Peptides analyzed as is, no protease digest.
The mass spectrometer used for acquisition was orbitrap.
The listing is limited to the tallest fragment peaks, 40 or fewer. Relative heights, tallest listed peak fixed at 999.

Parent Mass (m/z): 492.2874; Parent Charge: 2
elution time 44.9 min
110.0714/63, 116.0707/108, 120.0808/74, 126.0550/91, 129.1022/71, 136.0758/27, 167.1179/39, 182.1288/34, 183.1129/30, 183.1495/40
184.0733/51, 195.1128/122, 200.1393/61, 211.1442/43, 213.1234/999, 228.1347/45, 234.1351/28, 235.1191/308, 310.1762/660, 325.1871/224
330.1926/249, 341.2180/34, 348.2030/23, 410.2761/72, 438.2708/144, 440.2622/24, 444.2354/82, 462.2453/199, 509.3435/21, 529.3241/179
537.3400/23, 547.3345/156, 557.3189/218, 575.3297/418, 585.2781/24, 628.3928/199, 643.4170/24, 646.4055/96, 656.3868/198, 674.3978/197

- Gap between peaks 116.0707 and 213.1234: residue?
  The spacing of 97.0527 matches proline (P), whose residue mass is 97.0528.

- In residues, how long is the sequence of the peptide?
  9 residues.

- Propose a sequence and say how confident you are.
  HPLNIVPPP
ID confidence: high

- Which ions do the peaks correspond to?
  imm. H at 110.07, y1 at 116.07, internal PL-CO at 183.15, y2-H2O at 195.11, internal LN-CO at 200.14, internal PL at 211.14, y2 at 213.12, internal LN at 228.13, b2 at 235.12, y3 at 310.18, internal PLN at 325.19, b3-H2O at 330.19, internal LNI at 341.22, b3 at 348.20, internal PLNI at 438.27, b4-H2O at 444.24, b4 at 462.25, internal PLNIV at 537.34, a5 at 547.33, b5-H2O at 557.32, b5 at 575.33, a6 at 646.41, b6-H2O at 656.39, b6 at 674.40

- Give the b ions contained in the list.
  b2, b3, b4, b5 and b6.